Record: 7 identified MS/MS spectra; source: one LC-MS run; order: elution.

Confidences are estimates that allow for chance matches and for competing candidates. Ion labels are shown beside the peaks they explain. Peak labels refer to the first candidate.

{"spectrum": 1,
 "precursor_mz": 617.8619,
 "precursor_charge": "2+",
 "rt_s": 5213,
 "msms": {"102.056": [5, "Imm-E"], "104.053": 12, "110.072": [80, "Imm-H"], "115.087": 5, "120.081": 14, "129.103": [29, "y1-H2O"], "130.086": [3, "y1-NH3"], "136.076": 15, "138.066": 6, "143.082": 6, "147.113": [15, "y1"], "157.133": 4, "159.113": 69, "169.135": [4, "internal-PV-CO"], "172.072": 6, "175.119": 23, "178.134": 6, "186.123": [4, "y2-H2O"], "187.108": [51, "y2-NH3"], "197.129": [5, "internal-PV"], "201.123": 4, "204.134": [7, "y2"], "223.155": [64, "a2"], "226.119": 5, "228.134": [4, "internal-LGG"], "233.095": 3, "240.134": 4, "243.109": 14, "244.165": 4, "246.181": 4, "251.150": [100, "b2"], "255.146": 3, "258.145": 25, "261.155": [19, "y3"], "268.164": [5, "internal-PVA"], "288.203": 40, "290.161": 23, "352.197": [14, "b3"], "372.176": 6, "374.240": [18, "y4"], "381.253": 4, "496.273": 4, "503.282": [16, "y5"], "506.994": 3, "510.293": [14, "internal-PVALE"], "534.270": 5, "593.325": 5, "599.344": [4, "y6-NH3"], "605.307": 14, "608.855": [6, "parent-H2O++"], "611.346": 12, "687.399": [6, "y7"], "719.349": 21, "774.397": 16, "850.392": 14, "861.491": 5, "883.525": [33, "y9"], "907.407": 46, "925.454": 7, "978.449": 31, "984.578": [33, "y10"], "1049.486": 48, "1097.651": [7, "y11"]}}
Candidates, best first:
#1 HLTPVALELGGK (confidence 0.99)
Intensity explained: 50%
Backbone bonds with an ion: 9 of 11
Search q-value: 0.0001
Residues the ladder does not order: P4-V5, A6-L7

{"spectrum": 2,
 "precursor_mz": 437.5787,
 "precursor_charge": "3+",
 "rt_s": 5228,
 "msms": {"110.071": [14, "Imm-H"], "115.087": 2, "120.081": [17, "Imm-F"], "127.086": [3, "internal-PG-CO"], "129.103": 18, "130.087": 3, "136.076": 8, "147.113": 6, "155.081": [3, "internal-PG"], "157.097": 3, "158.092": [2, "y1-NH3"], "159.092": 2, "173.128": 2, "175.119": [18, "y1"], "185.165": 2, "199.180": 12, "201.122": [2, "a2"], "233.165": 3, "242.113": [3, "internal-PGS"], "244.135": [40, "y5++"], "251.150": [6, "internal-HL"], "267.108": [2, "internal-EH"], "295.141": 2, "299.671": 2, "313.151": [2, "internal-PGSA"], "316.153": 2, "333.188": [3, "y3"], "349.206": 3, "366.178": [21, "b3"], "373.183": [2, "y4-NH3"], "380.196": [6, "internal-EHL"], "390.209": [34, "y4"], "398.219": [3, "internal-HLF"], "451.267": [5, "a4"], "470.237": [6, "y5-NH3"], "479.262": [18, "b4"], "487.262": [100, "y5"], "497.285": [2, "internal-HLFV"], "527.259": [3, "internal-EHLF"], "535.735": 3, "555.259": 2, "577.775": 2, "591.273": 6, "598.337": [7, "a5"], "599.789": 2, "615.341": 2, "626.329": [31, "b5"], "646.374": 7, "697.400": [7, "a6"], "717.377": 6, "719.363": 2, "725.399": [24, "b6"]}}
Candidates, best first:
#1 VEHLFVVPGSAR (confidence 0.99)
Intensity explained: 79%
Backbone bonds with an ion: 8 of 11
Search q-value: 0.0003
Residues the ladder does not order: V1-H3, S10-A11

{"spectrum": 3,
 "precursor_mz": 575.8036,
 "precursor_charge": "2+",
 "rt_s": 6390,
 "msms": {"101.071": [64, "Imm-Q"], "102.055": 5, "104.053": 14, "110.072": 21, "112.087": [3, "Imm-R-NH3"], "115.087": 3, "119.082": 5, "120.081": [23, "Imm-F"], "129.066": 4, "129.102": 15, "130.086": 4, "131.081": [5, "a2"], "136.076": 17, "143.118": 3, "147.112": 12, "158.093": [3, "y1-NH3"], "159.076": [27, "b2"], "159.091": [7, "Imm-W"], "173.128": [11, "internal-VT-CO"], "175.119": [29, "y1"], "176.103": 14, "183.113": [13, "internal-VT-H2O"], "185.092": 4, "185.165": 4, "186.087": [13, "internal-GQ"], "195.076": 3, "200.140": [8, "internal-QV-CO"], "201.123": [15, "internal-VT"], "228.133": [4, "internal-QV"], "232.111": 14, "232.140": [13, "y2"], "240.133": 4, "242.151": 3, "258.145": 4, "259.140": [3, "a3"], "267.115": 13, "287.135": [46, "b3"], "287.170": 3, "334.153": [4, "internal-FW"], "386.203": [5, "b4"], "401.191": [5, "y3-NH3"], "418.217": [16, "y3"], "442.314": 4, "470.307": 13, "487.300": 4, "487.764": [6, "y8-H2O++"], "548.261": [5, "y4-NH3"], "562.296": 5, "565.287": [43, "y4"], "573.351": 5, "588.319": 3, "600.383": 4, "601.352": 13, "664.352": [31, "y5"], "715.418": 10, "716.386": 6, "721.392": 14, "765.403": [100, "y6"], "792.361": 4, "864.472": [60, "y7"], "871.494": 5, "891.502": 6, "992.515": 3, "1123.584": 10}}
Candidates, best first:
#1 TGQVTVFWGR (confidence 0.99)
Intensity explained: 67%
Backbone bonds with an ion: 8 of 9
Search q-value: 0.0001
Residues the ladder does not order: T1-G2

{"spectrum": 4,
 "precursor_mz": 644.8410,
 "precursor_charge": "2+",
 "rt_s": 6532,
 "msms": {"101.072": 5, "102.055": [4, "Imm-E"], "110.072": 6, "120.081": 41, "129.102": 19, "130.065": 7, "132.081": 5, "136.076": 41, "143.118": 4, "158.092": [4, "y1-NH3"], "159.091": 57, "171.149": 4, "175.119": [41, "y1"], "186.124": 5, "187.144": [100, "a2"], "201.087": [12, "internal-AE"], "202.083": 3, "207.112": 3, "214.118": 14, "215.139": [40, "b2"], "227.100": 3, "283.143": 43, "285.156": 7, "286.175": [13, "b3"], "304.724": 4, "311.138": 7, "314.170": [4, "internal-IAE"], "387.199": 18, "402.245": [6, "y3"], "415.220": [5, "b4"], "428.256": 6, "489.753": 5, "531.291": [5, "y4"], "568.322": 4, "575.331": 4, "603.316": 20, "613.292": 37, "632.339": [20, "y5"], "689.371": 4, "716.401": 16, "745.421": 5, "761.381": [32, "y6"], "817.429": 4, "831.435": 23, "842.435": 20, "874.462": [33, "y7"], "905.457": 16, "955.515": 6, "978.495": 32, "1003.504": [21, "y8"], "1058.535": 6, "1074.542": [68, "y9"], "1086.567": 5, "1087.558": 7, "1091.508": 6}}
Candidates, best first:
#1 TIAELETELNR (confidence 0.99)
Intensity explained: 44%
Backbone bonds with an ion: 8 of 10
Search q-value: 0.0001
Residues the ladder does not order: T1-I2, L9-N10

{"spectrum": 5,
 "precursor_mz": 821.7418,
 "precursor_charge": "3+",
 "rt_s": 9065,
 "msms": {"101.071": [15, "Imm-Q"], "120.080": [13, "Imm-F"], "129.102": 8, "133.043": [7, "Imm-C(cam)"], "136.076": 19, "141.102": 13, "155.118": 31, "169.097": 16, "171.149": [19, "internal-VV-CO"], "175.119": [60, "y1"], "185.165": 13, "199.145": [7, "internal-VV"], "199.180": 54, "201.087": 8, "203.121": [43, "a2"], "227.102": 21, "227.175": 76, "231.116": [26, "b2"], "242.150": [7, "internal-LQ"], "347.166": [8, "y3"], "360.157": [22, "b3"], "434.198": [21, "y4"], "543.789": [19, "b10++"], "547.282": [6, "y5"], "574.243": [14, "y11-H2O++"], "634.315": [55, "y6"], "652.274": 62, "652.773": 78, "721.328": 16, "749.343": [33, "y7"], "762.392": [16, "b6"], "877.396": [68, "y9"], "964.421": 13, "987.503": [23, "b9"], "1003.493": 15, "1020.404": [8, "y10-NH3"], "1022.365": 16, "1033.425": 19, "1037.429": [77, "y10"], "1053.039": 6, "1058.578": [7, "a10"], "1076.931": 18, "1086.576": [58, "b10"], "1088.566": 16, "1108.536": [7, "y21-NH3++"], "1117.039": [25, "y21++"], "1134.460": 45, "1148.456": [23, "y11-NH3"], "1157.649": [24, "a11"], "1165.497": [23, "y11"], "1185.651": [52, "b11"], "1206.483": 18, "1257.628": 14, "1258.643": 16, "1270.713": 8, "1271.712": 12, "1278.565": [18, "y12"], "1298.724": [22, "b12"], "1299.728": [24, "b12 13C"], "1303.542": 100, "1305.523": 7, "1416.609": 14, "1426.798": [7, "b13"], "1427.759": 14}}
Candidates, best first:
#1 VMEVFRPGAVVLQC[+57.0215]GADSLSGDR (confidence 0.99)
Intensity explained: 53%
Backbone bonds with an ion: 15 of 22
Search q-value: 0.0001
Residues the ladder does not order: V1-M2, V4-R6, P7-A9, G15-A16, G21-D22

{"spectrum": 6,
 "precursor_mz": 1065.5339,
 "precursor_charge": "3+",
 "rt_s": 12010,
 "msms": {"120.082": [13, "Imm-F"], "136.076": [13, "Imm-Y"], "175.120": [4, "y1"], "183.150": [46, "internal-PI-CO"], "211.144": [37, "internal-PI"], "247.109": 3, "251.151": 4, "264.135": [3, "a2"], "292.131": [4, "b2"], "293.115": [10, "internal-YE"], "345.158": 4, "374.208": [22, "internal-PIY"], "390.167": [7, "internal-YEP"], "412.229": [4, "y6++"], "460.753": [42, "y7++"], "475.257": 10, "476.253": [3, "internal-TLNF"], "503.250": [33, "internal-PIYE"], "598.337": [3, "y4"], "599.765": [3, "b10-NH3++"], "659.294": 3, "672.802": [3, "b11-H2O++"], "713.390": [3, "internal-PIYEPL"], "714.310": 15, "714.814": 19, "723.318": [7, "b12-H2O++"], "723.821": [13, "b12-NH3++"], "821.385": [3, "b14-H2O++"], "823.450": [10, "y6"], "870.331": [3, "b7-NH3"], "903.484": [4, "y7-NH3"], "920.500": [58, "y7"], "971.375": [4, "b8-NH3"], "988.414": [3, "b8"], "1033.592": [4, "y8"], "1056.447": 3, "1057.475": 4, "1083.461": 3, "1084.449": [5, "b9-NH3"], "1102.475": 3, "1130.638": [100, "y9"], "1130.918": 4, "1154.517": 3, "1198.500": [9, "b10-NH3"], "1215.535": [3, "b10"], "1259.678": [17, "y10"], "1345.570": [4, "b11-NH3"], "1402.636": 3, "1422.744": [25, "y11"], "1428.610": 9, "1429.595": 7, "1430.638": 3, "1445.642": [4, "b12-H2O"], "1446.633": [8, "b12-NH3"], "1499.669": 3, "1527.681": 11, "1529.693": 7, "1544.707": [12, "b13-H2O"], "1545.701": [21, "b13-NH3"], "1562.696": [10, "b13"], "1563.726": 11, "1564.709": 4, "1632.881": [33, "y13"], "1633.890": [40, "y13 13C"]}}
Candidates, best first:
#1 QYVDEDHTLNFTVPIYEPLPPQYFIR (confidence 0.90)
Intensity explained: 83%
Backbone bonds with an ion: 12 of 25
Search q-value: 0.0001
Residues the ladder does not order: Q1-Y2, V3-T8, L9-N10, F11-V13, P14-I15, P21-Q22, Y23-I25

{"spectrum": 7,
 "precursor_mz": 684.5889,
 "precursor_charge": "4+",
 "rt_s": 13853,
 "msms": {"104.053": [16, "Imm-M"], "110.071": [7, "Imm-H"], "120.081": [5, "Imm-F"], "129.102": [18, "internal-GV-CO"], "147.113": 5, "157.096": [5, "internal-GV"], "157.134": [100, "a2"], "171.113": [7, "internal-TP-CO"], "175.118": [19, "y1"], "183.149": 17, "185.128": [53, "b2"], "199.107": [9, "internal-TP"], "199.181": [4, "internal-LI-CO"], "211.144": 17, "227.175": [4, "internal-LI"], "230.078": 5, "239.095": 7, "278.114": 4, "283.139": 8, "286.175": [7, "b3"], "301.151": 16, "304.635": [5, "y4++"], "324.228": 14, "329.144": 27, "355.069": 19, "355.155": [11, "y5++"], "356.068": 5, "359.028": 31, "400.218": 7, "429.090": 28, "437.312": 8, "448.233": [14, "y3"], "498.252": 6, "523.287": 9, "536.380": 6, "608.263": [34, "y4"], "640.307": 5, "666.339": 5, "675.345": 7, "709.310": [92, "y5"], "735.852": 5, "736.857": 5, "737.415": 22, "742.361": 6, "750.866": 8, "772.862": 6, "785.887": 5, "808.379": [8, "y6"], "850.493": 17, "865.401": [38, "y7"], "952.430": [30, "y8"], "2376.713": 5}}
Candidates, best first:
#1 LATPTFGDLNHLISATMSGVTC[+57.0215]C[+57.0215]LR (confidence 0.90)
Intensity explained: 59%
Backbone bonds with an ion: 9 of 24
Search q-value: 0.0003
Residues the ladder does not order: L1-A2, P4-M17, C23-L24

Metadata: Proteins were cut into peptides with trypsin. Data acquired on Q Exactive.